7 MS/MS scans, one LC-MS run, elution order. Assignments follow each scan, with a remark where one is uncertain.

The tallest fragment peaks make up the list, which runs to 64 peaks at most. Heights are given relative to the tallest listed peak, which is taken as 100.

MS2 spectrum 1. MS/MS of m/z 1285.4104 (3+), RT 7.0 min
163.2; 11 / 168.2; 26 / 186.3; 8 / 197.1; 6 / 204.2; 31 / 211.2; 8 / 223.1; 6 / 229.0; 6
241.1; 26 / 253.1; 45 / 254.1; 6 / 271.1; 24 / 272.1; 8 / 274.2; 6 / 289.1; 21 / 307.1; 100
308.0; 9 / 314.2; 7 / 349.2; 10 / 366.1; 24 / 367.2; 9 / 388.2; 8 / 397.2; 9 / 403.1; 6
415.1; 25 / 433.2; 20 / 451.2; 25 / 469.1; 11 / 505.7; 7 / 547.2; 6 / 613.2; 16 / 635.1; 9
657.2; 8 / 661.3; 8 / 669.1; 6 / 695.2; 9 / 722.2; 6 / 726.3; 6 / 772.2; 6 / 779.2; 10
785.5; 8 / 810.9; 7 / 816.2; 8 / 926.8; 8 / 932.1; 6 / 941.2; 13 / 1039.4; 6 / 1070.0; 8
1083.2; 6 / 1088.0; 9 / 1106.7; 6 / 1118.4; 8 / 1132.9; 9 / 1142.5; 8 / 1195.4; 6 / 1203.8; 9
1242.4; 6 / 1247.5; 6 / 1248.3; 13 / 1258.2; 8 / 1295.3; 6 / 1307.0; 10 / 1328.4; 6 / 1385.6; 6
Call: no peptide assigned

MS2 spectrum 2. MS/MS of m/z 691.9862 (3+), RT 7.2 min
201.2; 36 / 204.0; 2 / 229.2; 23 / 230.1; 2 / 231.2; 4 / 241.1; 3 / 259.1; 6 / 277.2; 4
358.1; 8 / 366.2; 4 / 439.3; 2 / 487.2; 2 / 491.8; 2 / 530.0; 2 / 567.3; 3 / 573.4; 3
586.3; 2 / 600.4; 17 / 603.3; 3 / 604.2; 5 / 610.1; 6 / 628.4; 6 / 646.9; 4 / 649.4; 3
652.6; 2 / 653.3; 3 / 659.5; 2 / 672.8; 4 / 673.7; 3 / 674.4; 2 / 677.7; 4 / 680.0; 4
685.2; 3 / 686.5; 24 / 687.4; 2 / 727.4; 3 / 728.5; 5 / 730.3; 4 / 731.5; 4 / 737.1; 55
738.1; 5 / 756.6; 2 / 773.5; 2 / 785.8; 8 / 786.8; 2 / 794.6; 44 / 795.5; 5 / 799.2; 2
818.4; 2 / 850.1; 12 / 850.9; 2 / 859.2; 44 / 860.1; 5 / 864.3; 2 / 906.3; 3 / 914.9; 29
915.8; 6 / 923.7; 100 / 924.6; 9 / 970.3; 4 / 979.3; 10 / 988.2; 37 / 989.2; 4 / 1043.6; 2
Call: VEEEDTGDRPGASGAGNREK
Probability correct: 0.99
Could also be: n/a
Ion assignments:
m/z 201.2: a_2
m/z 229.2: b_2
m/z 358.1: b_3
m/z 487.2: b_4
m/z 600.4: y_12 2+
m/z 603.3: y_5
m/z 674.4: y_6
m/z 686.5: y_14 2+
m/z 731.5: y_7
m/z 737.1: y_15 2+
m/z 794.6: y_16 2+
m/z 818.4: y_8
m/z 850.1: y_17-H2O 2+
m/z 859.2: y_17 2+
m/z 914.9: y_18-H2O 2+ or y_18-NH3 2+
m/z 923.7: y_18 2+
m/z 979.3: y_19-H2O 2+ or y_19-NH3 2+
m/z 988.2: y_19 2+
m/z 1043.6: y_11

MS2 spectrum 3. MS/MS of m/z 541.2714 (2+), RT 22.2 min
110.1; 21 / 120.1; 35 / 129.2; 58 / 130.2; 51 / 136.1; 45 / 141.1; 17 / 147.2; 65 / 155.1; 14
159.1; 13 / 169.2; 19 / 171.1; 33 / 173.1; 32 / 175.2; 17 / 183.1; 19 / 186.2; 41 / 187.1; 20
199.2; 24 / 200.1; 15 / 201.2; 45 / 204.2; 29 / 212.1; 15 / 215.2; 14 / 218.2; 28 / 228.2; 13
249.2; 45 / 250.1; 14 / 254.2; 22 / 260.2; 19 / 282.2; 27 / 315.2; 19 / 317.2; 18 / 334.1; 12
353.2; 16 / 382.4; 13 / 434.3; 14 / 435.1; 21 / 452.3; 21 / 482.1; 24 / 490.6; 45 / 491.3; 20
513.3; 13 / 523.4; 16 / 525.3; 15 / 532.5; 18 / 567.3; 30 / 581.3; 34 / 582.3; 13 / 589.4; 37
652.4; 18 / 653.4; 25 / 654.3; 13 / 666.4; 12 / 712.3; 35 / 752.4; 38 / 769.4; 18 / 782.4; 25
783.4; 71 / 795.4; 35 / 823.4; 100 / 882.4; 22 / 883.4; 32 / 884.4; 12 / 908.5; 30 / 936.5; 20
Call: TPNCVSYLGK
Probability correct: 0.99
Could also be: n/a
Ion assignments:
m/z 129.2: y_1-H2O
m/z 136.1: Imm-Y
m/z 147.2: y_1
m/z 171.1: a_2
m/z 186.2: y_2-H2O
m/z 199.2: b_2
m/z 204.2: y_2
m/z 317.2: y_3
m/z 490.6: y_9 2+
m/z 532.5: precursor-H2O 2+
m/z 567.3: y_5
m/z 666.4: y_6
m/z 769.4: y_7
m/z 883.4: y_8
m/z 884.4: y_8 isotope

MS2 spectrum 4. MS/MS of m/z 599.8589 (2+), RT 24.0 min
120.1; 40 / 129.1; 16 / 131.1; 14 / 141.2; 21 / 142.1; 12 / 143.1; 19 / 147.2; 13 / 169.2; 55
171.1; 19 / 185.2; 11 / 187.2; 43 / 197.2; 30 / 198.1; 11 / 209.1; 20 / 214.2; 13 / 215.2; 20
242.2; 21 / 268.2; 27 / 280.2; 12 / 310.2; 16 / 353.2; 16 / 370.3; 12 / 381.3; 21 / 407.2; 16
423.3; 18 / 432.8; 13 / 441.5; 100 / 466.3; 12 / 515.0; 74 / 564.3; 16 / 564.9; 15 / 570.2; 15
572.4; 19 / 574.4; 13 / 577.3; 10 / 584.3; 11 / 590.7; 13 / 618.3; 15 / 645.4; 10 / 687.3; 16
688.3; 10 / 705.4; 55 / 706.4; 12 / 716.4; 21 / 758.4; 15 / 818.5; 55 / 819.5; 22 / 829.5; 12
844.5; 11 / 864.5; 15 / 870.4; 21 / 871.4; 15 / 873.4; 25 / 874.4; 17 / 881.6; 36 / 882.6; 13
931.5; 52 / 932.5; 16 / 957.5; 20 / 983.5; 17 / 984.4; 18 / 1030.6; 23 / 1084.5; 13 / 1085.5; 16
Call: APVLLSSLDRK
Probability correct: 0.90
Could also be: n/a
Ion assignments:
m/z 129.1: y_1-H2O
m/z 141.2: a_2
m/z 147.2: y_1
m/z 169.2: b_2
m/z 268.2: b_3
m/z 353.2: y_6 2+ or a_4
m/z 381.3: b_4
m/z 466.3: y_8 2+ or a_5
m/z 618.3: y_5
m/z 687.3: y_6-H2O
m/z 705.4: y_6
m/z 706.4: y_6 isotope
m/z 818.5: y_7
m/z 819.5: y_7 isotope
m/z 931.5: y_8
m/z 932.5: y_8 isotope
m/z 1030.6: y_9

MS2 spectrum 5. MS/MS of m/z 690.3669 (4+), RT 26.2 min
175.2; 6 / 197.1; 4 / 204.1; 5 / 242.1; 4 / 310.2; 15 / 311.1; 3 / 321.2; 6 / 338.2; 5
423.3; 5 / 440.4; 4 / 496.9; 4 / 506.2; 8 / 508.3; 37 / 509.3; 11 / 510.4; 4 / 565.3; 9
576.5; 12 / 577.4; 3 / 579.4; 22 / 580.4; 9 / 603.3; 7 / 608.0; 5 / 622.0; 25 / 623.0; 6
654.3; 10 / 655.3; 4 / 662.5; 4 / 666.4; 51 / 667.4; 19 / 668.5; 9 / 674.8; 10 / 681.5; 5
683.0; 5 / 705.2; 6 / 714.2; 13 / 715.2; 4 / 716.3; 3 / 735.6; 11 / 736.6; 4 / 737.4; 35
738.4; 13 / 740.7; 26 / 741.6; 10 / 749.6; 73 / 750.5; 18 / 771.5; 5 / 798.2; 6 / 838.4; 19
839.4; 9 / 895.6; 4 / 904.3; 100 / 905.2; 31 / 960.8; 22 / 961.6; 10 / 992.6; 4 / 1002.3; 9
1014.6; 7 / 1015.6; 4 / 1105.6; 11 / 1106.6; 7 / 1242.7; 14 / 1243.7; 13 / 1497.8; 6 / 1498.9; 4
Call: no reliable match

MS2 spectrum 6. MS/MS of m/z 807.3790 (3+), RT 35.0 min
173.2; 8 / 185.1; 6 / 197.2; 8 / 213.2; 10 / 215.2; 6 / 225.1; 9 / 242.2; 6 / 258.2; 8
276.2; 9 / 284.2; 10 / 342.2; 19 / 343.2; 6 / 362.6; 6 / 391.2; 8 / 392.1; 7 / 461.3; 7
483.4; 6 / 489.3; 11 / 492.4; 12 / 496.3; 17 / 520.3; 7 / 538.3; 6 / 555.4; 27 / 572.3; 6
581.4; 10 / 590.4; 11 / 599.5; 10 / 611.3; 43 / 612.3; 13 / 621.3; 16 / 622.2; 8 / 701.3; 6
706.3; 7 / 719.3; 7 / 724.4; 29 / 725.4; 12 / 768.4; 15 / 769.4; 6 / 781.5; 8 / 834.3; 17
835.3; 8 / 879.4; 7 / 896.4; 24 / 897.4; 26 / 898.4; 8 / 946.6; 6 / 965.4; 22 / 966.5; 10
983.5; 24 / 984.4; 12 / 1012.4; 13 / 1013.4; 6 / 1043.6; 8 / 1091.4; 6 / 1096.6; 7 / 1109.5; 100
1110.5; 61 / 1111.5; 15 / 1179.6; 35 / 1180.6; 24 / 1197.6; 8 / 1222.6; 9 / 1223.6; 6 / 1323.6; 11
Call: no confident match

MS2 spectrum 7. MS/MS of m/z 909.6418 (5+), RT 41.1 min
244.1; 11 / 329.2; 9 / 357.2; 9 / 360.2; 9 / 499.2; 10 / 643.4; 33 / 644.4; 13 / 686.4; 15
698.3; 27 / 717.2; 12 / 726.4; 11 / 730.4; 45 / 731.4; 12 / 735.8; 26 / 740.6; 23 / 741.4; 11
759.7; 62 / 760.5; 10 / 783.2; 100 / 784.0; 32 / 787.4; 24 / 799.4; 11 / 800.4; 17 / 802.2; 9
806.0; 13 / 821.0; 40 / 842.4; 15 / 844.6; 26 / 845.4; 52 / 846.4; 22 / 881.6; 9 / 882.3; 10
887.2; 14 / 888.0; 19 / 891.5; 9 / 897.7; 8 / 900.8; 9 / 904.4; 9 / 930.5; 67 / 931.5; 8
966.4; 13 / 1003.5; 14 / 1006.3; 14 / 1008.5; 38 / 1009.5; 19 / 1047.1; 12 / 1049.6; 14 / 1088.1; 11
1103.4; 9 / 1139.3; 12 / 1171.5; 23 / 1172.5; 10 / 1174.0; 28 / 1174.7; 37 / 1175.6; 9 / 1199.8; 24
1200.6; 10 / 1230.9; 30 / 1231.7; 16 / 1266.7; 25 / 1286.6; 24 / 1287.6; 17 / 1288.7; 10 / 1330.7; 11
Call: no reliable match

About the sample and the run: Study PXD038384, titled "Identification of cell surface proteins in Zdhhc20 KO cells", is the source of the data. The material is from Mus musculus. Recorded for this sample: material: pancreatic cancer cells; genotype: wild type (parental); extract: cell surface biotinylation enrichment. Proteolytic enzyme: trypsin. Instrument = Orbitrap Fusion Lumos; fragmentation = HCD. Fragments were measured at unit resolution, so match them within 0.5 m/z.